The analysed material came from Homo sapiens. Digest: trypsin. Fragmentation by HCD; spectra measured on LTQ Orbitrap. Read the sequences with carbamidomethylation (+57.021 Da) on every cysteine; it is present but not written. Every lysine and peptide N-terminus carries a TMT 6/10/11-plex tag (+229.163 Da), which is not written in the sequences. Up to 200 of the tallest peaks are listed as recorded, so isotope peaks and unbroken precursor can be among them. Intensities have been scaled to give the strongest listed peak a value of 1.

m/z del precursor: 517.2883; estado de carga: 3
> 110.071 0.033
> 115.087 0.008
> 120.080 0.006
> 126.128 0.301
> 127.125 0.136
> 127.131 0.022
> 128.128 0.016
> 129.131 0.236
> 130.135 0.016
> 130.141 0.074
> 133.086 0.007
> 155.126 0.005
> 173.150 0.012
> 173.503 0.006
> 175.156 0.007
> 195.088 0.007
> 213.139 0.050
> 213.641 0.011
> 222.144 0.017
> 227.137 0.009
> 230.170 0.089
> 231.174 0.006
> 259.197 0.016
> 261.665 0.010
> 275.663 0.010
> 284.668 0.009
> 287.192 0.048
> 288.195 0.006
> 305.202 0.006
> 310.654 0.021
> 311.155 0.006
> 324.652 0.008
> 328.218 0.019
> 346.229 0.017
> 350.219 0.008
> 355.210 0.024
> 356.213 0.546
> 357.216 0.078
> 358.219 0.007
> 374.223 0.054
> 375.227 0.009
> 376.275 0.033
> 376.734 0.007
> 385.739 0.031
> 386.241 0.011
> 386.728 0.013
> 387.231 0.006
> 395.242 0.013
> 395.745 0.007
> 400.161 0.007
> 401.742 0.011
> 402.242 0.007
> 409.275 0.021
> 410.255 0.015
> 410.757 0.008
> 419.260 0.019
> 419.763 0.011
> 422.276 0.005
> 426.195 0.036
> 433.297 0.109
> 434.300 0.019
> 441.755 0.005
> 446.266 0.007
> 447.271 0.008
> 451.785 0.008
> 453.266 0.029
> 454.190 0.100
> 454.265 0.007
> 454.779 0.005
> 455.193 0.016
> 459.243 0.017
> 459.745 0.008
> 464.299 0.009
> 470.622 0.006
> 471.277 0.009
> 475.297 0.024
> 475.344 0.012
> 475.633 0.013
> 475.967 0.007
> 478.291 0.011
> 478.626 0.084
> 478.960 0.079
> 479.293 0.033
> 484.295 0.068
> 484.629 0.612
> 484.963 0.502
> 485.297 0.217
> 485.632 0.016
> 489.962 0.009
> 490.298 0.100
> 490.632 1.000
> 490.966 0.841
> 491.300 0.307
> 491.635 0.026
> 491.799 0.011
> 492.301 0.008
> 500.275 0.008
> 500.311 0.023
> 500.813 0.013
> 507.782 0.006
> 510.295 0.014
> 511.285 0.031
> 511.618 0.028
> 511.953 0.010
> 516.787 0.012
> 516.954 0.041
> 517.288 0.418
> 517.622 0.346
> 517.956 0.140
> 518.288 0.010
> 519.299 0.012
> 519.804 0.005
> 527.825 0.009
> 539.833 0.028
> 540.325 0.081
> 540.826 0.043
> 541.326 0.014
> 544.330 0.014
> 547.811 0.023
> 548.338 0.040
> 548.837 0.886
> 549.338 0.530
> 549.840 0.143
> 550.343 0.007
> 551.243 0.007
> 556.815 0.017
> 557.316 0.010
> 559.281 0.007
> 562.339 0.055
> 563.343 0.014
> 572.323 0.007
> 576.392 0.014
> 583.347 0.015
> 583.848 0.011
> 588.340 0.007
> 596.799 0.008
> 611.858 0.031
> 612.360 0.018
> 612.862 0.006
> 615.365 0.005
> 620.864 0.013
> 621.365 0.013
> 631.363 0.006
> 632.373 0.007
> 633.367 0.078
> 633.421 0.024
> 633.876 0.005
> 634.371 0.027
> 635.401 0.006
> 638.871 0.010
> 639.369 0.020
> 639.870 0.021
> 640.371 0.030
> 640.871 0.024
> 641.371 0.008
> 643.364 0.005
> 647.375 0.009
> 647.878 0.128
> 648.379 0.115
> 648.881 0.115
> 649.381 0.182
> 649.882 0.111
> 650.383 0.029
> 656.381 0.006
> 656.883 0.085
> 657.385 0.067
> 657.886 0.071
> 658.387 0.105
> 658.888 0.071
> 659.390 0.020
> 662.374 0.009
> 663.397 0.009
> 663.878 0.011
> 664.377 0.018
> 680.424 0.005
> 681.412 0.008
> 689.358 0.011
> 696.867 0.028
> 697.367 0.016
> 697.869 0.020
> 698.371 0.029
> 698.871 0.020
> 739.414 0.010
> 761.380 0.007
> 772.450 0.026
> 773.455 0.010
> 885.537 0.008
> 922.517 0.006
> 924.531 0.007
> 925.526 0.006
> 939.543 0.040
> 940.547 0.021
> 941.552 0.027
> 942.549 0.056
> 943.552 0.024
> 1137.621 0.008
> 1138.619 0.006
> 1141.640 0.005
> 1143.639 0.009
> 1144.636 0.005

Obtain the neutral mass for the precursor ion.
(m/z − 1.00728) × 3 = 1548.843 Da.

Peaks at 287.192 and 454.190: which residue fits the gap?
gap=166.998; residue=serine (S) with phosphorylation; residue mass=166.998

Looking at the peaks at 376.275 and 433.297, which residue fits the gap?
The distance between the peaks is 57.022, which fits the residue mass of glycine (G), 57.021.

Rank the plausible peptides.
GS(ph)PPLRAEGK (confidence 99%)

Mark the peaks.
ion	m/z
reporter ion	126.128
reporter ion	127.125
reporter ion	127.131
reporter ion	128.128
reporter ion	129.131
reporter ion	130.135
reporter ion	130.141
intact tag	230.170
intact tag M+1	231.174
a1	259.197
b1	287.192
b1 M+1	288.195
b2-H3PO4	356.213
b2-H3PO4 M+1	357.216
b2-H3PO4 M+2	358.219
y1	376.275
y5-NH3 2+	386.728
y5-NH3 2+ M+1	387.231
y5 2+	395.242
y5 2+ M+1	395.745
b6-H3PO4 2+	410.255
b6-H3PO4 2+ M+1	410.757
a2	426.195
y2	433.297
y2 M+1	434.300
y6 2+	451.785
b3-H3PO4	453.266
b2	454.190
b3-H3PO4 M+1	454.265
b2 M+1	455.193
b6 2+	459.243
b6 2+ M+1	459.745
int PPLR	464.299
prec-H3PO4 3+	484.629
prec-H3PO4 3+ M+1	484.963
prec-H3PO4 3+ M+2	485.297
prec-H3PO4 3+ M+3	485.632
y7 2+	500.311
y7 2+ M+1	500.813
b8-H3PO4 2+	510.295
prec-H2O 3+	511.285
prec-H2O 3+ M+1	511.618
prec-H2O 3+ M+2	511.953
prec 3+	517.288
prec 3+ M+1	517.622
prec 3+ M+2	517.956
prec 3+ M+3	518.288
y8-H2O 2+	539.833
y8-NH3 2+	540.325
y8-NH3 2+ M+1	540.826
y8-NH3 2+ M+2	541.326
y3-H2O	544.330
y8 2+	548.837
y8 2+ M+1	549.338
y8 2+ M+2	549.840
y8 2+ M+3	550.343
b3	551.243
b8 2+	559.281
y3	562.339
y3 M+1	563.343
y9-H3PO4 2+	583.347
y9-H3PO4 2+ M+1	583.848
y4-H2O	615.365
b5-H3PO4	663.397
int PPLRAE	664.377
b5	761.380
y5-NH3	772.450
y5-NH3 M+1	773.455
y6-NH3	885.537

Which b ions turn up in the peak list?
b1, b2, b3, b5, b6 and b8.